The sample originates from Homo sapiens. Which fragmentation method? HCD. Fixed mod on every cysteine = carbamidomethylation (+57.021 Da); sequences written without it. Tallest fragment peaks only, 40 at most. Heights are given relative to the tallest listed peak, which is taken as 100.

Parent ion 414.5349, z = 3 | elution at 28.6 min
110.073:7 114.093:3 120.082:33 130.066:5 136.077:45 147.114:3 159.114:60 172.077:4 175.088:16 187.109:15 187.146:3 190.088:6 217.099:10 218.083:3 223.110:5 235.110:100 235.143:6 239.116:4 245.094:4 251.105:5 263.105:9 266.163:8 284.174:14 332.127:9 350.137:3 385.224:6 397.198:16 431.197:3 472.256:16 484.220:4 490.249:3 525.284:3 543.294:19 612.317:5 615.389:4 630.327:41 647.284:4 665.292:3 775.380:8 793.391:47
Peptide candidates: {"DFSVYSASTHK": "99%"}
Molecular formula: C55H80N14O19
Monoisotopic mass: 1240.5724 Da
Error: +8.4 ppm
Bonds covered: 9 of 10
Protein match: Hypoxia-inducible factor 1-alpha inhibitor (HIF1AN, Q9NWT6)
Position in protein: 89-99
Organism: Homo sapiens
Measured neutral mass: 1240.583 Da
Residues whose order the peaks leave open: D1-F2
Peak labels:
110.07,imm H
120.08,imm F
136.08,imm Y
147.11,y1
159.11,internal SV-CO
187.11,internal SV
223.11,internal YS-CO
235.11,a2
239.12,internal TH
245.09,b2-H2O
251.11,internal YS
263.11,b2
266.16,y2-H2O
284.17,y2
332.13,b3-H2O
350.14,b3
385.22,y3
397.20,y7++
431.20,b4-H2O
472.26,y4
490.25,y9++
525.28,y5-H2O
543.29,y5
612.32,y6-H2O
630.33,y6
775.38,y7-H2O
793.39,y7